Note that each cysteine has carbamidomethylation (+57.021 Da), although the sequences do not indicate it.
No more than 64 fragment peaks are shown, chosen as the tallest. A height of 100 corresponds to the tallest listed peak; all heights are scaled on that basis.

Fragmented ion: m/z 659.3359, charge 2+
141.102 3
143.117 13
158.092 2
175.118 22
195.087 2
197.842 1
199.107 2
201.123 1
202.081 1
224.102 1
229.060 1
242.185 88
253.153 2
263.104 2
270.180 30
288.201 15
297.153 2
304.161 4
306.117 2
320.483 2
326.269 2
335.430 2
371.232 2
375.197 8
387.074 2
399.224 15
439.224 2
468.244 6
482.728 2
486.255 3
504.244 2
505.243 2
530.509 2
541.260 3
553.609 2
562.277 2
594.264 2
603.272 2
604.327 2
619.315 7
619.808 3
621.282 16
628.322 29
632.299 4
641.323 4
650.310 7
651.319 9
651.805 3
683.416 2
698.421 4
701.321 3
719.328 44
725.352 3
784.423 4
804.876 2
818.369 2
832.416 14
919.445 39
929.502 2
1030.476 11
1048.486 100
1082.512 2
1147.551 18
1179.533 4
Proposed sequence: (ac)-KVESLSQEAER - 90%; alternatively K(ac)VESLSQEAER - 5%
Formula: C54H92N16O22
Calculated monoisotopic mass: 1316.6572 Da
Protein's organism: Homo sapiens
Identified fragments for the first candidate: a1+ 143.117; y1-NH3+ 158.092; y1+ 175.118; internal SL 201.123; a2+ 242.185; b2-NH3+ 253.153; b2+ 270.180; y2+ 304.161; a3+ 371.232; y3+ 375.197; b3+ 399.224; b4-H2O+ 468.244; b4+ 486.255; y4+ 504.244; y5+ 632.299; y6-H2O+ 701.321; y6+ 719.328; y7+ 832.416; y8+ 919.445; y9-H2O+ 1030.476; y9+ 1048.486; y10+ 1147.551

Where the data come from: The sample analysed here came from Homo sapiens. Conditions of this sample: run type: fraction series; strain: Jurkat; material: cell lysate; extract: ubiquitinated peptides (COFRADIC enrichment); method: Q Exactive. Peptides were produced with trypsin as the protease. Fragmentation mode: HCD.